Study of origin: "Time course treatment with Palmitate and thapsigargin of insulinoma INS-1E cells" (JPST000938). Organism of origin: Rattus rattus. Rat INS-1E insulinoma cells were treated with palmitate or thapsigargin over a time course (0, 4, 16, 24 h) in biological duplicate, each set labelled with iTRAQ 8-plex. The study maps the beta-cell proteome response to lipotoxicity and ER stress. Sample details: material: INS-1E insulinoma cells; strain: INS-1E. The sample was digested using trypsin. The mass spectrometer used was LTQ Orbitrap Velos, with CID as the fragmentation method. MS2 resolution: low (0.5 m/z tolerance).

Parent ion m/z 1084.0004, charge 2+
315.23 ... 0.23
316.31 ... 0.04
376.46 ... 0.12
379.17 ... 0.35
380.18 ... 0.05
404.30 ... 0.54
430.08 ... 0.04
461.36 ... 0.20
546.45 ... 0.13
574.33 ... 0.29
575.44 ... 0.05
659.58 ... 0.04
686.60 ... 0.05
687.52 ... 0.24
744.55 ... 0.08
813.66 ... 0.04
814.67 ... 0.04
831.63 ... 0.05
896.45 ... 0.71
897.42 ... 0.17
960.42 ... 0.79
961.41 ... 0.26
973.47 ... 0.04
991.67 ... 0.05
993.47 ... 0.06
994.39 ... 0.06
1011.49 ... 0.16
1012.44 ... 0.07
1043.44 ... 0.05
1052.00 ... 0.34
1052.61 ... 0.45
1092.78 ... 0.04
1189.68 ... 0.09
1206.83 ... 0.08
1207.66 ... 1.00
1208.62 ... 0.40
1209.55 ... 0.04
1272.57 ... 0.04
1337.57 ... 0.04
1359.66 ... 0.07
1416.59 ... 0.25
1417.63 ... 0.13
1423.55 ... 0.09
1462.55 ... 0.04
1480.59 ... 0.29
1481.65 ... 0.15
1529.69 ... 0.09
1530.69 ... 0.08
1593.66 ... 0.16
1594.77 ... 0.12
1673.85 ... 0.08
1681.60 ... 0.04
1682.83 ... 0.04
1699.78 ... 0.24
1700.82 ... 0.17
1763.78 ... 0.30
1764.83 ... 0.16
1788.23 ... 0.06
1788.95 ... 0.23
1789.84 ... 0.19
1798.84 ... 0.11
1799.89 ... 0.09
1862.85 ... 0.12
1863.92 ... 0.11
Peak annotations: 1207.66 [b9]; 960.42 [y8]; 404.30 [b1]; 1208.62 [b9 M+1]; 379.17 [y3]; 1763.78 [y16]; 574.33 [b3]; 1480.59 [y13]; 961.41 [y8 M+1]; 687.52 [b4]; 1788.95 [b14]; 461.36 [b2]; 1789.84 [b14 M+1]; 1764.83 [y16 M+1]; 1593.66 [y14]; 1481.65 [y13 M+1]; 546.45 [a3]; 376.46 [a1]; 1594.77 [y14 M+1]; 1423.55 [y12]; 1189.68 [b9-H2O]; 744.55 [b5]; 1673.85 [b13]; 575.44 [b3 M+1]; 380.18 [y3 M+1]; 831.63 [b6]; 991.67 [b7]; 1092.78 [b8]; 1462.55 [y13-H2O]; 973.47 [b7-H2O]; 659.58 [a4]; 813.66 [b6-H2O]
Suggested sequence: [iTRAQ8plex]-VGLIGSC[Carbamidomethyl]TN[Deamidated]SSYEDM[Oxidation]GR 98%
PTMs: an iTRAQ 8-plex tag on the N-terminus, carbamidomethylation on C7, deamidation on N9 and oxidation on M15
Formula: C81[13C]7H143N24[15N]O34S2
Explained intensity: 61%
Backbone bonds with an ion: 11 of 16
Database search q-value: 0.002
Protein: Aconitate hydratase, mitochondrial (Aco2, Q9ER34)
Residues: 379-395
Neutral mass: 2165.986 Da
Order not shown by the fragments: S10-E13, M15-R17